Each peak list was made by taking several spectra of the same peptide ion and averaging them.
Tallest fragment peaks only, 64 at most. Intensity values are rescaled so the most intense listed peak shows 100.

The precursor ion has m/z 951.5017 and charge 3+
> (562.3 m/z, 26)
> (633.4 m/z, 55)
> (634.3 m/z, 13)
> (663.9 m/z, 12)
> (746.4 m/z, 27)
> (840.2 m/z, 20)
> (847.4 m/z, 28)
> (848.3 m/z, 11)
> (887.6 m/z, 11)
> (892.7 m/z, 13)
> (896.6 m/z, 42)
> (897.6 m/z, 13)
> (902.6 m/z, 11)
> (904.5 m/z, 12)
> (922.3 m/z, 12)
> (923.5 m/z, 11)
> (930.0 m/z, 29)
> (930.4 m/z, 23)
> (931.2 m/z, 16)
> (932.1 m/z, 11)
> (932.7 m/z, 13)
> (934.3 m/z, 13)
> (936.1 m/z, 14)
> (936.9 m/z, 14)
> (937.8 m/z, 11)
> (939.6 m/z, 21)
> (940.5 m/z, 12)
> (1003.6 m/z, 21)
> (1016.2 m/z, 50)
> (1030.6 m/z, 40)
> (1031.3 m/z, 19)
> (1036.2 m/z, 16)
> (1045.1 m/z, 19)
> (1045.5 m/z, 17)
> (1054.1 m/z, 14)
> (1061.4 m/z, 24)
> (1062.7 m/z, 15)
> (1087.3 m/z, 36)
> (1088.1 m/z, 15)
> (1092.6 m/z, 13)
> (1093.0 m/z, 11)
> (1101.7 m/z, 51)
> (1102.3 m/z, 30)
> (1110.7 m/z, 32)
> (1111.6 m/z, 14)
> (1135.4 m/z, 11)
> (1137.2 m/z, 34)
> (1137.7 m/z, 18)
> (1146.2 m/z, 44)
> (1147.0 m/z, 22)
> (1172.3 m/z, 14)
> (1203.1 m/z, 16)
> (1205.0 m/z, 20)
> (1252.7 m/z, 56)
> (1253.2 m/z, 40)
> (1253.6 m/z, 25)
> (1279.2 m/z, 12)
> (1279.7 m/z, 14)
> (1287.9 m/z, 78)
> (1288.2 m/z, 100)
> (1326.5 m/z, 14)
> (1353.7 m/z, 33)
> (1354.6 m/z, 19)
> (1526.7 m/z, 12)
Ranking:
#1 MM(+15.99)AC(+57.02)AVIFETRPALALITTIANVAMK [0.50]
#2 M(+15.99)MAC(+57.02)AVIFETRPALALITTIANVAMK [0.50]
Organism: Gallus gallus
Marked peaks for the first candidate: {"y24++": 1287.9, "y6": 633.4, "b20-H2O++": 1101.7, "b21++": 1146.2, "b16++": 896.6, "y19++": 1030.6, "y20++": 1087.3, "b25++": 1353.7, "b20++": 1110.7, "y8": 847.4, "y7": 746.4, "y5": 562.3, "y10": 1061.4, "y9-H2O": 930.4, "b18++": 1003.6, "b15++": 840.2, "b19-H2O++": 1045.1, "b22++": 1203.1, "b11": 1326.5, "y22++": 1172.3, "b19++": 1054.1, "y17++": 892.7, "y6 M+1": 634.3, "b8-H2O": 922.3, "b11++": 663.9, "y15": 1526.7, "b16-H2O++": 887.6, "y8 M+1": 848.3}

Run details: The sample was sourced from Gallus gallus. Fragmentation | CID. Fragment masses are of low resolution, good to about 0.5 m/z.